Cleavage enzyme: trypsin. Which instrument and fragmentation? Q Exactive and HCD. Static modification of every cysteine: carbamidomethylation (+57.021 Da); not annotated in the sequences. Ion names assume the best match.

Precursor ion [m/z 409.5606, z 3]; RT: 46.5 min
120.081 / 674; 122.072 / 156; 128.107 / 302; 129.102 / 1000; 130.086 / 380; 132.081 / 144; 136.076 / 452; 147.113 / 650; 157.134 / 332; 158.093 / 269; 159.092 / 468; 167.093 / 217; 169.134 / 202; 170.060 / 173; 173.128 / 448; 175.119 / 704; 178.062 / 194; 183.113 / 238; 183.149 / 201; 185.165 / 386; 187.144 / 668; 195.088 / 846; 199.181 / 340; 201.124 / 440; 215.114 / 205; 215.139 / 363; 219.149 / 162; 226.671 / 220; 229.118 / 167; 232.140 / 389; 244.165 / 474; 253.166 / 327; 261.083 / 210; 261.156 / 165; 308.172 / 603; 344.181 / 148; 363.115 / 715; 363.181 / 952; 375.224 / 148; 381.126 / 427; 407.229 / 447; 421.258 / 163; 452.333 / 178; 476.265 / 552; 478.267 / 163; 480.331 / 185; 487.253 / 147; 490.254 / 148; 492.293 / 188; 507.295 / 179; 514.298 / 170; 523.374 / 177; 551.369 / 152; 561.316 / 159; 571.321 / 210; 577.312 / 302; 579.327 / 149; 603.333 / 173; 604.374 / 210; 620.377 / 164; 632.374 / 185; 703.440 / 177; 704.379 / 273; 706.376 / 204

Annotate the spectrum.
* 175.12 = y1 +R
* 232.14 = y2 +G
* 363.18 = y3 +M
* 476.27 = y4 +L
* 577.31 = y5 +T
* 195.09 = b2 +GH
* 308.17 = b3 +I
* 421.26 = b4 +L
* 492.29 = b5 +A
* 579.33 = b6 +S
* 158.09 = y1-NH3
* 215.11 = y2-NH3
* 561.32 = b6-H2O
* 167.09 = a2

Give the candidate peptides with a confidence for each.
#1 GHILASATLMGR	99%

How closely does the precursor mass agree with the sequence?
Error -0.1 ppm vs. calculated m/z 409.5607.

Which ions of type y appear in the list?
y1, y2, y3, y4 and y5.